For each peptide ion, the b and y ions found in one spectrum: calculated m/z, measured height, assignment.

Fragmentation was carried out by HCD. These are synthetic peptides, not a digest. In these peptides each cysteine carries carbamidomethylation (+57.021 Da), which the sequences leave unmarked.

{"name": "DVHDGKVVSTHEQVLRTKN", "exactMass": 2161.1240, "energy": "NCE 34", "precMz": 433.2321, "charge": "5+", "ms2": [[133.0608, 9999, "y1"], [656.8521, 8817, "y11++"], [562.8122, 6918, "y9++"], [352.1616, 6762, "b3"], [467.1885, 6606, "b4"], [471.2599, 4150, "y12+++"], [375.5439, 4074, "y9+++"], [631.3886, 3271, "y5"], [706.3862, 3103, "y12++"], [652.3049, 2355, "b6"], [613.3360, 2300, "y10++"], [518.3045, 2217, "y4"], [524.2100, 2120, "b5"], [730.4570, 2048, "y6"], [494.2827, 1855, "y8++"], [409.2264, 1776, "y10+++"], [858.5156, 1723, "y7"], [987.5582, 1666, "y8"], [376.1903, 1623, "b7++"], [215.1026, 1517, "b2"], [504.2827, 1478, "y13+++"], [326.6561, 1091, "b6++"], [604.3305, 848, "y16+++"], [261.1557, 783, "y2"], [429.7614, 734, "y7++"], [755.9205, 627, "y13++"], [425.7245, 532, "b8++"], [365.7321, 509, "y6++"], [588.2938, 453, "b11++"], [316.1979, 419, "y5++"], [751.3734, 417, "b7"], [392.5316, 333, "b11+++"], [259.6559, 329, "y4++"], [131.0815, 140, "y2++"]]}